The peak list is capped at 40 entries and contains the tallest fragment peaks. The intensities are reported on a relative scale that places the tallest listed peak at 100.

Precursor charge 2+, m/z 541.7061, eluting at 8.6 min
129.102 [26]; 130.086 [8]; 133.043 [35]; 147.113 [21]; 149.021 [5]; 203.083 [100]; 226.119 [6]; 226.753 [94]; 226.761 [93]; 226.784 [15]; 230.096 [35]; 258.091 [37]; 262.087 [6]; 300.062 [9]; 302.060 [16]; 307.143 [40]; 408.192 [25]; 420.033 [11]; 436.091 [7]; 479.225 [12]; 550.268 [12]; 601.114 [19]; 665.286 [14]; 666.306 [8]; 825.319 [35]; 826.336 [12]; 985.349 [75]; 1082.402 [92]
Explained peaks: y1 (147.11); y2 (307.14); y3 (408.19); y4 (479.23); y5 (550.27); y6 (665.29); y7 (825.32); y8 (985.35); b2 (258.09); y1-H2O (129.10); y1-NH3 (130.09); a2 (230.10); precursor (1082.40); C(cam) immonium (133.04)
Putative IDs:
  PC(+57.02)C(+57.02)DAATC(+57.02)K (almost certain, 99%)
PTMs: carbamidomethylation on C2, carbamidomethylation on C3 and carbamidomethylation on C8
Elemental formula: C40H67N13O16S3
Monoisotopic mass: 1081.3991 Da
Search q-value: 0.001
Specificity: one end was not made by the enzyme
Order not shown by the fragments: none

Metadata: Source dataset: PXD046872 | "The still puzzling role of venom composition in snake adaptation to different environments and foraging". enzyme=trypsin. Spectrometer: Orbitrap Exploris 480.